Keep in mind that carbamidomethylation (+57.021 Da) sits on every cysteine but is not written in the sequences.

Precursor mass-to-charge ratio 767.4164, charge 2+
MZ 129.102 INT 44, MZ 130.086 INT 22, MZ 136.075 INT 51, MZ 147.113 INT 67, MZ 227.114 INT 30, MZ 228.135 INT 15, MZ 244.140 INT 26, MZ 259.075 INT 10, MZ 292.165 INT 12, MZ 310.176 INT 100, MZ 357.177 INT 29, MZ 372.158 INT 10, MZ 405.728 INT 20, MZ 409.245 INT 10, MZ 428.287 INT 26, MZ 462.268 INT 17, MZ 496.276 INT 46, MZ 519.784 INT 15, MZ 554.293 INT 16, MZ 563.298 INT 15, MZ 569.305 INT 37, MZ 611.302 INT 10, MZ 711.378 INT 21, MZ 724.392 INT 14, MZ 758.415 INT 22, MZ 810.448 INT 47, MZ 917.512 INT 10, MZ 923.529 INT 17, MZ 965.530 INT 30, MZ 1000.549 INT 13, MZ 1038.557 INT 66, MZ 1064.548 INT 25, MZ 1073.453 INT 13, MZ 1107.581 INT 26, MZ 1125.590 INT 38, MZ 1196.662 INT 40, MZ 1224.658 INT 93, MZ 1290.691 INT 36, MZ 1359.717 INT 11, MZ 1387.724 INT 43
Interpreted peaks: 129.102 = y1-H2O, 130.086 = y1-NH3, 136.075 = imm(Y), 147.113 = y1, 227.114 = b2-NH3, 244.140 = b2, 292.165 = y2-H2O, 310.176 = y2, 357.177 = int DAAV, 405.728 = b8++, 409.245 = y3, 462.268 = b9++, 496.276 = y4, 519.784 = b10++, 554.293 = b11-H2O++, 563.298 = b11++, 569.305 = b5, 611.302 = y5, 711.378 = b7, 724.392 = y6, 758.415 = p-H2O++, 810.448 = b8, 923.529 = b9, 965.530 = y9, 1038.557 = b10, 1107.581 = b11-H2O, 1125.590 = b11, 1196.662 = a12, 1224.658 = b12, 1290.691 = y12, 1387.724 = b13
Candidate: SRPLDAAVLDSVYK
Match confidence: 0.99
Calculated monoisotopic mass: 1532.8199 Da; Precursor neutral mass: 1532.818 Da

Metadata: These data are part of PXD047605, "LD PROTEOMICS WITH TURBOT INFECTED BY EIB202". Sampled organism(s): Scophthalmus maximus. Experimental condition: material: liver lipid droplets; time: 48 hours post-injection; treatment: PBS injection (control). The enzyme used for digestion was trypsin. MS instrument: Q Exactive HF | fragmentation: HCD.